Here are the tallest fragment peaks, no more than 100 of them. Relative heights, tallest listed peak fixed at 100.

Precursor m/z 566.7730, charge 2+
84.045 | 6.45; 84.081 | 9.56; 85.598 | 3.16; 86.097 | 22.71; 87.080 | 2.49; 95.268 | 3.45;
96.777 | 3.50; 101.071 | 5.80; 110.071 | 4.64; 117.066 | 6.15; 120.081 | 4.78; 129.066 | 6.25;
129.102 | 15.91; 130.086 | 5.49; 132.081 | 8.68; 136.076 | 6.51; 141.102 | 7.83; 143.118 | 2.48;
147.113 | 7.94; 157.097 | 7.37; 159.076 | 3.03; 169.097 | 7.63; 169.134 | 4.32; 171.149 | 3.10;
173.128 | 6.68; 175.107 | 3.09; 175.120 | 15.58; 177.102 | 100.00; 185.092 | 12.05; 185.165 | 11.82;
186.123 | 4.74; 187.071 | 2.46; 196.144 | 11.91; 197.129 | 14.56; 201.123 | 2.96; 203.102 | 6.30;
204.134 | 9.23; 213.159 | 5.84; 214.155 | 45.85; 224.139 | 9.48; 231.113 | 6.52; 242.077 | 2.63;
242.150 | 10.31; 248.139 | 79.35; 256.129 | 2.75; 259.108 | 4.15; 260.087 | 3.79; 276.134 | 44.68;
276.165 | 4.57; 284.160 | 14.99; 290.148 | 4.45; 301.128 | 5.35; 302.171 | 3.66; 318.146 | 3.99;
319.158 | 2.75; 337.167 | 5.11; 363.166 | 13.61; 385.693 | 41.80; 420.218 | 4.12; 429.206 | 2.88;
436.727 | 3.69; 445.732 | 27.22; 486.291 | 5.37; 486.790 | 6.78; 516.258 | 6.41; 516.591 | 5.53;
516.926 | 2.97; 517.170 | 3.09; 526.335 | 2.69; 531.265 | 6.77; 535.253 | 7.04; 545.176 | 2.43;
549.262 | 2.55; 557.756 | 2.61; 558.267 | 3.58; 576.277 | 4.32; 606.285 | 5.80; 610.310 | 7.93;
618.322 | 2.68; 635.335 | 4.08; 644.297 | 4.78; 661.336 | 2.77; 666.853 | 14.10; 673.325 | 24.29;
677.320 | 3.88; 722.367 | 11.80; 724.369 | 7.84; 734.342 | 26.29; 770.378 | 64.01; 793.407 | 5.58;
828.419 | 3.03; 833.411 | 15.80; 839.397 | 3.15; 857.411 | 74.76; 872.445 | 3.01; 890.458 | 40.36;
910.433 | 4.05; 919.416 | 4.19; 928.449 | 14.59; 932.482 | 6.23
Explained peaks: 175.120 = y1+, 576.277 = y5+, 673.325 = y6+, 337.167 = y6++, 770.378 = y7+, 385.693 = y7++, 857.411 = y8+, 429.206 = y8++, 928.449 = y9+, 276.134 = b2+, 363.166 = b3+, 644.297 = b6+, 839.397 = y8-H2O+, 910.433 = y9-H2O+, 177.102 = a1+, 248.139 = a2+, 157.097 = internal SP-CO, 159.076 = internal AS, 185.092 = internal SP, 187.071 = internal GE, 256.129 = internal ASP, 84.045 = immonium E-H2O, 101.071 = immonium Q, 120.081 = immonium F
Matches: {"[Carbamidomethyl]-FASPPSQGER": 0.75}
Observed mass: 1131.531 Da

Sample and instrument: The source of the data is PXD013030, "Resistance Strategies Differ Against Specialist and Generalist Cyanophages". Sample details: organism: Synechococcus; treatment: cyanophage infection. Peptides were generated by digestion with trypsin. These are HCD spectra acquired on Q Exactive.